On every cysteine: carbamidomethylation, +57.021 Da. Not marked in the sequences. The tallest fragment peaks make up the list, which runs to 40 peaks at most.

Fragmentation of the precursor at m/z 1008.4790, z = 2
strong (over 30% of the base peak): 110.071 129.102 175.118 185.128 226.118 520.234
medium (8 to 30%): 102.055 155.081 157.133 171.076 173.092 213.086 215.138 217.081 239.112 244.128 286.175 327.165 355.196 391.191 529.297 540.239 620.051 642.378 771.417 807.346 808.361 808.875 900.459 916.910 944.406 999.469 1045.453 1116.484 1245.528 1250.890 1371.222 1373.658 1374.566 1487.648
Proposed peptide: IATDKLEEATHTADESER (0.99)
Mods: none | Molecular formula: C82H134N24O35 | Precursor mass error: -0.4 ppm | Intensity explained: 67% | Bond coverage: 12 of 17 | Stretches of unproven order: I1-A2, D4-K5, T12-D14, S16-E17
Annotated peaks:
  102.055 E immonium
  110.071 H immonium
  155.081 internal AT-H2O
  157.133 a2
  173.092 internal AT
  175.118 y1
  185.128 b2
  217.081 internal TD
  239.112 internal TH
  244.128 internal DK
  286.175 b3
  391.191 y3
  520.234 y4
  529.297 b5
  642.378 b6
  771.417 b7
  807.346 y7
  900.459 b8
  944.406 y8
  999.469 parent-H2O(2+)
  1045.453 y9
  1116.484 y10
  1245.528 y11
  1374.566 y12
  1487.648 y13

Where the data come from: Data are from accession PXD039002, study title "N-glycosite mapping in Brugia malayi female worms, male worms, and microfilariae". The sample was obtained from Brugia malayi. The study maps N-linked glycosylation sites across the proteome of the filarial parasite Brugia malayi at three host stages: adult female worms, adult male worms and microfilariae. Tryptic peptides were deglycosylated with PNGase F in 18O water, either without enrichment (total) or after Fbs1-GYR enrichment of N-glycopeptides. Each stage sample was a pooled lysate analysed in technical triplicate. The sample: material: whole worms; time: adult male; treatment: PNGase F deglycosylation in 18O water; extract: total tryptic peptides (no enrichment). The sample was digested using trypsin. The instrument was Q Exactive.